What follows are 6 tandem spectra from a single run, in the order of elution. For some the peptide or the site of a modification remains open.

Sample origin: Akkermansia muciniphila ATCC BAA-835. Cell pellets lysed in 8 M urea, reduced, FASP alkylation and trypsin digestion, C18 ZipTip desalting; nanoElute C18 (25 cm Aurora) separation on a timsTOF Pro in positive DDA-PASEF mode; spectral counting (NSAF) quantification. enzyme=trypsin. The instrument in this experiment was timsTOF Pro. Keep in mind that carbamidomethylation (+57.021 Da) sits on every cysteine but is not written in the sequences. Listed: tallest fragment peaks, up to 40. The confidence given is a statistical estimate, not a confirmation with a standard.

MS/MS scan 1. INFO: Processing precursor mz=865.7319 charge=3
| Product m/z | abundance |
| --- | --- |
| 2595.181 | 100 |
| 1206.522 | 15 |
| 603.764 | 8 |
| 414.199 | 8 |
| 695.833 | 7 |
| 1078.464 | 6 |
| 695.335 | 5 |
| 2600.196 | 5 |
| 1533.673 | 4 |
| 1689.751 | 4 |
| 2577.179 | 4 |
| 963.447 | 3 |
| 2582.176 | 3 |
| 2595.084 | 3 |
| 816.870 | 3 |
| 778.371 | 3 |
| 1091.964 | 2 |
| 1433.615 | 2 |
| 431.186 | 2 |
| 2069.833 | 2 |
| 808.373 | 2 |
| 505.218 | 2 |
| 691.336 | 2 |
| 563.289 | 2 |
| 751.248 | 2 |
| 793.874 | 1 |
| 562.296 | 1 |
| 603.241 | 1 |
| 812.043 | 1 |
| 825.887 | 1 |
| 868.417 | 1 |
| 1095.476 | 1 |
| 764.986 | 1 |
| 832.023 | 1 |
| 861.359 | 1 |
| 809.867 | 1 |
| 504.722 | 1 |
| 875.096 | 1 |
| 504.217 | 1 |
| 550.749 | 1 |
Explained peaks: 562.30 -> y5, 691.34 -> y6, 778.37 -> y7, 963.45 -> y10, 695.34 -> y14^2, 868.42 -> y17^2, 504.22 -> b9^2, 1078.46 -> b10, 1206.52 -> b11, 603.76 -> b11^2, 1533.67 -> b14, 816.87 -> b15^2, 1689.75 -> b16, 2595.18 -> precursor, 504.72 -> b9^2 13C, 695.83 -> y14^2 13C
Top hit: HEQHGGDVFAQPETVGGASEGPFNK, 0.90

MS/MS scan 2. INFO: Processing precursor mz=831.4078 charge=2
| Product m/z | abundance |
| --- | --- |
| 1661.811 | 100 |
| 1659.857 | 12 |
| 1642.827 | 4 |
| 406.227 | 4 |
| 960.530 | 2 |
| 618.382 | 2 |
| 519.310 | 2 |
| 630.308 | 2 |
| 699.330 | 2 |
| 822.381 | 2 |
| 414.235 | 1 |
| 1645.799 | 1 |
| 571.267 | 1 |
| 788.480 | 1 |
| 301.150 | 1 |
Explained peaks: 301.15 -> b3, 414.24 -> b4, 630.31 -> b6, 1661.81 -> precursor
Top hit: GKDLTDQCDLVELR, 0.60
Likely co-fragmented peptide: LDVDQQGDAVVITTGK (2+), giving 406.23 -> y4, 519.31 -> y5, 618.38 -> y6, 699.33 -> b6, 960.53 -> y10

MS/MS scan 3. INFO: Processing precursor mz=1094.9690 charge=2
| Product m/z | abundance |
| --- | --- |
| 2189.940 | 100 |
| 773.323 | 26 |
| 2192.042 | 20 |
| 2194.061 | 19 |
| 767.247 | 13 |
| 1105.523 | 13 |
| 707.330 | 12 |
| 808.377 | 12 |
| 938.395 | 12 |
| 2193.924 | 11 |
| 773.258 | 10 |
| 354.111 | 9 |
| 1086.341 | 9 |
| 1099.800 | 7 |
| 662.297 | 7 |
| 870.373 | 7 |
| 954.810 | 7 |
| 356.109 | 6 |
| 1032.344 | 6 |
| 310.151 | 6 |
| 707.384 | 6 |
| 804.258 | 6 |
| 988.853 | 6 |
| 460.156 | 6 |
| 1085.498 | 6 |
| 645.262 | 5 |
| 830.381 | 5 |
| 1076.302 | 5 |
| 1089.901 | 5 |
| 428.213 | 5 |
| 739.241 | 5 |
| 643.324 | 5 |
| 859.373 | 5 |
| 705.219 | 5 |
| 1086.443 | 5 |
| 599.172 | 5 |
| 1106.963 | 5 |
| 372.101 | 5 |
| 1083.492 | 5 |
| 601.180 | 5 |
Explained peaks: 707.33 -> y7, 808.38 -> y8, 938.40 -> y18^2, 645.26 -> b7, 773.32 -> b8, 870.37 -> b9, 1086.44 -> precursor-NH3^2
Top hit: DVVCGGGQPCFGFTPDGAGYK, 0.90

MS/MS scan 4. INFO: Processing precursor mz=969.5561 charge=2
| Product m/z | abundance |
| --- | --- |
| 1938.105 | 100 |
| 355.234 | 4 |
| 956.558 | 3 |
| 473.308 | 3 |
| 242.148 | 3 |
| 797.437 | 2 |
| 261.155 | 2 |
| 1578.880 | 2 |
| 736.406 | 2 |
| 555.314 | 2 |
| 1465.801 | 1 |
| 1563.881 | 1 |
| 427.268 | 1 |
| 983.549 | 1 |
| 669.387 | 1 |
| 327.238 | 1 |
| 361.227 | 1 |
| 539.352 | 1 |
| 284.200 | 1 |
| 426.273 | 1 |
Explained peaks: 261.16 -> y2, 473.31 -> y4, 956.56 -> y8, 242.15 -> b3, 355.23 -> b4, 539.35 -> b6, 797.44 -> b8, 1465.80 -> b14, 1578.88 -> b15, 327.24 -> a4, 1938.11 -> precursor
Top hit: IAGIIAEEGKPCIIIVNK, 0.90

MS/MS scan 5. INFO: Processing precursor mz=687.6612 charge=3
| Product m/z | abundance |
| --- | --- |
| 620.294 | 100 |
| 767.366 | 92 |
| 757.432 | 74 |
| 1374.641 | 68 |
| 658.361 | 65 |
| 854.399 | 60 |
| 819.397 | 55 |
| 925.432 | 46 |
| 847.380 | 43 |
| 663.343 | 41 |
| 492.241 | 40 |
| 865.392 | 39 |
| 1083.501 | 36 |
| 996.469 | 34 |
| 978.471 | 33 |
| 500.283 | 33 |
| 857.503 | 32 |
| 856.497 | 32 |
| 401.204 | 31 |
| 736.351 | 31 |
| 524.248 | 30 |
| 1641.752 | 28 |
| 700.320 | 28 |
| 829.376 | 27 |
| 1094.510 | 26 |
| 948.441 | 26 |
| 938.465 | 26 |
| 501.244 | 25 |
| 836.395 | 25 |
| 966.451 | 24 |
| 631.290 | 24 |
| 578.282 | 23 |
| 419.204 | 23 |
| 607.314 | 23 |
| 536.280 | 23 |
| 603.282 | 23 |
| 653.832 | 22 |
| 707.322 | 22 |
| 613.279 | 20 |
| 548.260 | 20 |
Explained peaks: 492.24 -> y4, 620.29 -> y5, 767.37 -> y6, 854.40 -> y7, 925.43 -> y8, 996.47 -> y9, 1083.50 -> y10, 401.20 -> b4, 631.29 -> b6, 865.39 -> b8, 978.47 -> b9, 836.40 -> y7-H2O, 707.32 -> y13-NH3^2, 613.28 -> b6-H2O, 700.32 -> b7-H2O, 847.38 -> b8-H2O
Top hit: ASLETESFISAASFQDTTR, 0.99
Likely co-fragmented peptide: HDAIVAETEQLVVNNAALR (3+), giving 536.28 -> b5, 607.31 -> b6, 658.36 -> y6, 757.43 -> y7, 856.50 -> y8, 966.45 -> b9, 1094.51 -> b10

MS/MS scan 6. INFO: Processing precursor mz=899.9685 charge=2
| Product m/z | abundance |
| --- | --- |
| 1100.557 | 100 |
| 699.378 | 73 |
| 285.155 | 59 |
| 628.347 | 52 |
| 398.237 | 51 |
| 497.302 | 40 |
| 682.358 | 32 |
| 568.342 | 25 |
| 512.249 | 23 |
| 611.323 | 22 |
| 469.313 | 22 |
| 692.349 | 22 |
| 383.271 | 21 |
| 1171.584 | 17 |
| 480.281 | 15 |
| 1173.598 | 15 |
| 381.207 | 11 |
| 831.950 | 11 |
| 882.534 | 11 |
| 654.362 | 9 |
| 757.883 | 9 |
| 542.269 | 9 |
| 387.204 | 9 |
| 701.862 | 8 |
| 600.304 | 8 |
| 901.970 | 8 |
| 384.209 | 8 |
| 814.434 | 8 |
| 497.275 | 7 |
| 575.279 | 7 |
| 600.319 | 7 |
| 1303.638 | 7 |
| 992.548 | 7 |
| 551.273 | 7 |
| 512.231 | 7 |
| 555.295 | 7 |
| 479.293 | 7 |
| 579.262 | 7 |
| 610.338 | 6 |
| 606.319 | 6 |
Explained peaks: 1100.56 -> y10, 1171.58 -> y11, 757.88 -> y14^2, 814.43 -> y15^2, 285.16 -> b3, 398.24 -> b4, 497.30 -> b5, 628.35 -> b6, 699.38 -> b7, 542.27 -> y10-NH3^2, 692.35 -> y13-H2O^2, 381.21 -> b4-NH3, 479.29 -> b5-H2O, 480.28 -> b5-NH3, 610.34 -> b6-H2O, 611.32 -> b6-NH3, 682.36 -> b7-NH3, 469.31 -> a5
Top hit: NGLLVMAPEEVDSAVVR, 0.90